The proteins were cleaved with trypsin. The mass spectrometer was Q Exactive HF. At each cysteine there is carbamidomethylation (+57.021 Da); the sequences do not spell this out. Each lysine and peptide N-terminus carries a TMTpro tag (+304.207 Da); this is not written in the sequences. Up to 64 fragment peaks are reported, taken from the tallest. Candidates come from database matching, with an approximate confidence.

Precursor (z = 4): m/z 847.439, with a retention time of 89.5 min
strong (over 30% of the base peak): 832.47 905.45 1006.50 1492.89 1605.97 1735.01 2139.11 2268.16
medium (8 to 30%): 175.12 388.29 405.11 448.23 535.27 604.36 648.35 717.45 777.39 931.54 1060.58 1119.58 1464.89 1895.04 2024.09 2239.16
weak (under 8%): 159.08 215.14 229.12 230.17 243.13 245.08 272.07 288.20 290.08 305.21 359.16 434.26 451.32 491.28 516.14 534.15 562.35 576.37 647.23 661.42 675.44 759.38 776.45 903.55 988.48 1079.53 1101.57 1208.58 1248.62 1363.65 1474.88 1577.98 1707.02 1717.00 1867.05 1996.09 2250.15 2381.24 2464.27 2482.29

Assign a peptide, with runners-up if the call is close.
- EGLLDVEKLECEDELTGAEISCLR (0.99)

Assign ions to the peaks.
y1 (175.12) | y2 (288.20) | y3 (448.23) | y4 (535.27) | y5 (648.35) | y6 (777.39) | y8 (905.45) | y9 (1006.50) | y10 (1119.58) | y11 (1248.62) | y12 (1363.65) | b1 (434.26) | b2 (491.28) | b3 (604.36) | b4 (717.45) | b5 (832.47) | b6 (931.54) | b7 (1060.58) | b8 (1492.89) | b9 (1605.97) | b10 (1735.01) | b11 (1895.04) | b12 (2024.09) | b13 (2139.11) | b14 (2268.16) | b15 (2381.24) | b16 (2482.29) | y6-H2O (759.38) | y9-H2O (988.48) | y10-H2O (1101.57) | b8-H2O (1474.88) | b10-H2O (1717.00) | b14-H2O (2250.15) | b16-H2O (2464.27) | a3 (576.37) | a6 (903.55) | a8 (1464.89) | a9 (1577.98) | a10 (1707.02) | a11 (1867.05) | a12 (1996.09) | int. TG (159.08) | int. LT (215.14) | int. LD (229.12) | int. LE (243.13) | int. ED (245.08) | int. EC-H2O (272.07) | int. EC (290.08) | int. TGAE (359.16) | int. CED (405.11) | int. ECED (534.15) | int. EK (562.35) | int. VEK (661.42) | int. EKL (675.44) | int. DVEK (776.45) | cleaved tag (305.21)

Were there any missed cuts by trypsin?
Cleavage was missed after K8, for a total of 1.